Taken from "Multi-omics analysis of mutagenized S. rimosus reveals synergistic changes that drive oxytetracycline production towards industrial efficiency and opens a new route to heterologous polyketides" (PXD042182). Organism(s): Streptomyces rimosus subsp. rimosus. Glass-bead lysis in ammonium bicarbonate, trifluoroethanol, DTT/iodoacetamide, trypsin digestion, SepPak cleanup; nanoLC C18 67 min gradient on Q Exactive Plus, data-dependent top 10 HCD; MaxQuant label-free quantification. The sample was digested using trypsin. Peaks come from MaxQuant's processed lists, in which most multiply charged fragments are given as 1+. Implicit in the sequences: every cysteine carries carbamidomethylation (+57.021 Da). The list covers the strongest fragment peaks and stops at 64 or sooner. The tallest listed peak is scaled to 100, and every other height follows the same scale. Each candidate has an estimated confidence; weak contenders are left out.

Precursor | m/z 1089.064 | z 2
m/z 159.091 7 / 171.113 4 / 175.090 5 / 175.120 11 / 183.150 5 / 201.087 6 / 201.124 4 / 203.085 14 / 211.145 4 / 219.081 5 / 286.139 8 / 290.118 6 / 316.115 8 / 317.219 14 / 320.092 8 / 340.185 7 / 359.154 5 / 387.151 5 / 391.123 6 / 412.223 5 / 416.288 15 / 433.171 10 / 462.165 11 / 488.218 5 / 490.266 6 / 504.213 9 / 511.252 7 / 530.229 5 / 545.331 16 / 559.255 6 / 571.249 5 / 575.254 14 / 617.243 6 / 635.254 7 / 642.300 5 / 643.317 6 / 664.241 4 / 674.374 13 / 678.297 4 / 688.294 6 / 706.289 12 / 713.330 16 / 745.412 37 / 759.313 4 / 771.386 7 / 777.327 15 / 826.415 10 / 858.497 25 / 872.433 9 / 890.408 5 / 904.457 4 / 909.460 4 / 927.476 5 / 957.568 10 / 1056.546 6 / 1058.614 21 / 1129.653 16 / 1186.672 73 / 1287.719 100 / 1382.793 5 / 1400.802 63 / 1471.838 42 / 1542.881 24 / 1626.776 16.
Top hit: AMLGDM[Oxidation]AALTGATVIAEEVGLK
P(correct): 80%
Other possibilities: AM[Oxidation]LGDMAALTGATVIAEEVGLK (20%)
Protein match: Chaperonin GroEL (groL2, A0ABY3Z609)
Residues: 287-308
Peak assignments for the first candidate: y3 (317.22), y4 (416.29), y5 (545.33), y6 (674.37), y7 (745.41), y8 (858.50), y9 (957.57), y10 (1058.61), y11 (1129.65), y12 (1186.67), y13 (1287.72), y14 (1400.80), y15 (1471.84), y16 (1542.88), b2 (203.09), b5 (488.22), b6 (635.25), b7 (706.29), b8 (777.33), b9 (890.41), y14-18 (1382.79), b6-18 (617.24), b8-64 (713.33), b8-18 (759.31), b9-64 (826.42), a2 (175.09), a7 (678.30), internal-LG (171.11), internal-AE (201.09), internal-TV (201.12), internal-M[Oxidation]A (219.08), internal-LGD (286.14), internal-M[Oxidation]AA (290.12), internal-GDM[Oxidation] (320.09)